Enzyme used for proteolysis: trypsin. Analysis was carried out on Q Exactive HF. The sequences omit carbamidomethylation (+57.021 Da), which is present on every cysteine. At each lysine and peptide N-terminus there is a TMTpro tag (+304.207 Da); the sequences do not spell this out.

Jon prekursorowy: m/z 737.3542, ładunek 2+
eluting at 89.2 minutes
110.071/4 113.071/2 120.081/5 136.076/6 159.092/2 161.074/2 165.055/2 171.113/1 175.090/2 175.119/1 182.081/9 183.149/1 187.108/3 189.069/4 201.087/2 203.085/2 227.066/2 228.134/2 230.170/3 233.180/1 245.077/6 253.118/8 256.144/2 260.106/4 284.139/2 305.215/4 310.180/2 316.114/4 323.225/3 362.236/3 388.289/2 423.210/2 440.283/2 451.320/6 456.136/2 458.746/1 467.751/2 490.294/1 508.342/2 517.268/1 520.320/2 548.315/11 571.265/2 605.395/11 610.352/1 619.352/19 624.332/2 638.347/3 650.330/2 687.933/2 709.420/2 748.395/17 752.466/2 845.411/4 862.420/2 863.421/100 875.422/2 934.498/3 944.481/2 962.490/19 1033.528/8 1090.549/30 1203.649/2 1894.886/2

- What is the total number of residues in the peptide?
  A total of 11 residues.

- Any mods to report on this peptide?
  Negative.

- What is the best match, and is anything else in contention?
  #1 GWAEDVAGMAY (very strong, 99%)

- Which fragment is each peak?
  182.08	y1 +Y
253.12	y2 +A
362.24	b1 +G
548.32	b2 +W
619.35	b3 +A
748.40	b4 +E
863.42	b5 +D
962.49	b6 +V
1033.53	b7 +A
1090.55	b8 +G
845.41	b5-H2O
944.48	b6-H2O
520.32	a2
934.50	a6
161.07	internal GM-CO
171.11	internal VA
175.09	internal MA-CO
189.07	internal GM
201.09	internal AE
203.09	internal MA
227.07	internal ED-H2O
228.13	internal VAG
245.08	internal ED
260.11	internal AGM
316.11	internal AED
136.08	imm(Y)
159.09	imm(W)
305.22	tag ion

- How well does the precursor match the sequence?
  By calculation the m/z is 737.3538, which means an error of +0.5 ppm.

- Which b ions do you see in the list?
  b1, b2, b3, b4, b5, b6, b7 and b8.

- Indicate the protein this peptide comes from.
  RCG53354 (rCG_53354, A6JMY4), residues 323 to 333 (not unique: other genes encoding it, 1).